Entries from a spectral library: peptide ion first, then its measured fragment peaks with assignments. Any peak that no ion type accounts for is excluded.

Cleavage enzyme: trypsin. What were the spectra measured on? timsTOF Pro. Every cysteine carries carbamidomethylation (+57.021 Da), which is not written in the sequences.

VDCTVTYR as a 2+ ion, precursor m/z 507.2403
(215.105 7) = b2
(265.119 6) = int TY
(321.155 13) = y2-NH3
(338.184 8) = y2
(347.138 5) = a3
(422.202 27) = y3-NH3
(439.230 40) = y3
(538.298 48) = y4
(621.332 7) = y5-H2O
(639.345 87) = y5
(799.376 100) = y6
(896.394 6) = y7-H2O
(914.404 100) = y7
Certainty: near certain, 99%

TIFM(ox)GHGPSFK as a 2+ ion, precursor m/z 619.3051
(215.139 26) = b2
(294.183 33) = y2
(512.234 24) = y9 2+
(535.289 87) = y5
(672.347 37) = y6
(711.351 31) = y7-H2O
(729.364 34) = y7
(760.356 19) = b7
(812.403 62) = y8-CH4SO
(876.401 34) = y8
(1023.479 100) = y9
Certainty: near certain, 99%

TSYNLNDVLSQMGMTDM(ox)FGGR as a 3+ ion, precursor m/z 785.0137
(292.138 7) = y5 2+
(436.234 17) = y4
(478.227 8) = int SYNL
(562.248 20) = b5-NH3
(583.266 14) = y5
(658.763 15) = y12-NH3 2+
(693.318 14) = b6
(698.288 50) = y6
(735.344 23) = y7-CH4SO
(782.328 8) = y7-NH3
(791.319 9) = b7-NH3
(799.342 100) = y7
(808.341 46) = b7
(907.415 63) = b8
(930.379 63) = y8
(987.402 94) = y9
(1003.489 9) = b9-NH3
(1020.493 8) = b9
(1054.437 18) = y10-CH4SO
(1107.552 7) = b10
(1118.445 68) = y10
(1217.567 10) = b11-H2O
(1246.497 23) = y11
(1333.525 21) = y12
Certainty: near certain, 99%

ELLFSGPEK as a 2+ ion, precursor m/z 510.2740
(243.133 28) = b2
(373.205 22) = y3
(430.233 18) = y4
(503.295 16) = b4
(517.260 100) = y5
(664.327 93) = y6
(777.417 22) = y7
Certainty: near certain, 98%